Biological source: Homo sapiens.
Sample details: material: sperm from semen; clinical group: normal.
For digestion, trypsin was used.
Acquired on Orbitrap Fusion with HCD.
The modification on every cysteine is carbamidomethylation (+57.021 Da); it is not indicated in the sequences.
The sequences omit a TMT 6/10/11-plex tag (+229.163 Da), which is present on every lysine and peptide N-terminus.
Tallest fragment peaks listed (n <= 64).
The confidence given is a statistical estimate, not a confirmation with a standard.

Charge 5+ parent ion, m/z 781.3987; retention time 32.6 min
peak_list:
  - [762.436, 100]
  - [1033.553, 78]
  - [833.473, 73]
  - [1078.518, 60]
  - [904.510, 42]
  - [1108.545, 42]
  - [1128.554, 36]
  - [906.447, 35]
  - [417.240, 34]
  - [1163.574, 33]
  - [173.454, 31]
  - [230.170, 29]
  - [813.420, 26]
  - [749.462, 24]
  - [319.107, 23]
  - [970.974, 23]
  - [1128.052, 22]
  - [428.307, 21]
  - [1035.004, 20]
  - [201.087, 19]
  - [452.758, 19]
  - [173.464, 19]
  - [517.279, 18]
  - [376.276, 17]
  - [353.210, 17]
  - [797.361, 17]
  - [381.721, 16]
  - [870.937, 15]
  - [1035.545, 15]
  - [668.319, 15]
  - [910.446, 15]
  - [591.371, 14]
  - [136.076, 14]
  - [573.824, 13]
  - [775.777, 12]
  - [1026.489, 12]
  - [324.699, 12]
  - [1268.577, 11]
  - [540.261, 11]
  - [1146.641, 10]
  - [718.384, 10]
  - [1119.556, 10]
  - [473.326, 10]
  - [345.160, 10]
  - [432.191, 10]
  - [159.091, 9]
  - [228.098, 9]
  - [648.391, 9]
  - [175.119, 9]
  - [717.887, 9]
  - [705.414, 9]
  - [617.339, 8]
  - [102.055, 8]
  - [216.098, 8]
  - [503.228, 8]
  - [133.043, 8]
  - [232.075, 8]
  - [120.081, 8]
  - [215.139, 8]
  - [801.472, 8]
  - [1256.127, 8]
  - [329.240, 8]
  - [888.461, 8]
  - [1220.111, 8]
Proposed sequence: VVYGGGAAEISCALAVSQEADKCPTLEQYAMR 99%
PTMs: only the fixed ones
Molecular formula: C162[13C]8H274N42[15N]2O54S3
Calculated mass: 3901.9418 Da
Explained intensity: 72%
Cleavages seen: 26 of 31
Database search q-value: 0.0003
From protein: T-complex protein 1 subunit epsilon (CCT5, P48643)
Location: 418-449
Measured neutral mass: 3901.957 Da
Order not fixed by the main ion series: S11-A13, P24-T25, Y29-M31
Annotation: 102.055 = imm E | 133.043 = imm C(cam) | 136.076 = imm Y | 175.119 = y1 | 201.087 = AE internal | 215.139 = TL internal | 216.098 = SQ internal | 230.170 = whole tag | 232.075 = CA internal | 319.107 = SCA internal | 329.240 = b1 | 345.160 = CAL internal | 428.307 = b2 | 432.191 = ISCA internal | 540.261 = y4 | 591.371 = b3 | 648.391 = b4 | 668.319 = y5 | 705.414 = b5 | 762.436 = b6 | 797.361 = y6 | 813.420 = y11 2+ | 833.473 = b7 | 870.937 = y12 2+ | 904.510 = b8 | 906.447 = y13 2+ | 910.446 = y7 | 970.974 = y14 2+ | 1026.489 = y15-NH3 2+ | 1033.553 = b9 | 1035.004 = y15 2+ | 1078.518 = y16 2+ | 1108.545 = y9 | 1128.052 = y17 2+ | 1128.554 = y17 2+ iso1 | 1146.641 = b10 | 1163.574 = y18 2+ | 1220.111 = y19 2+ | 1268.577 = y10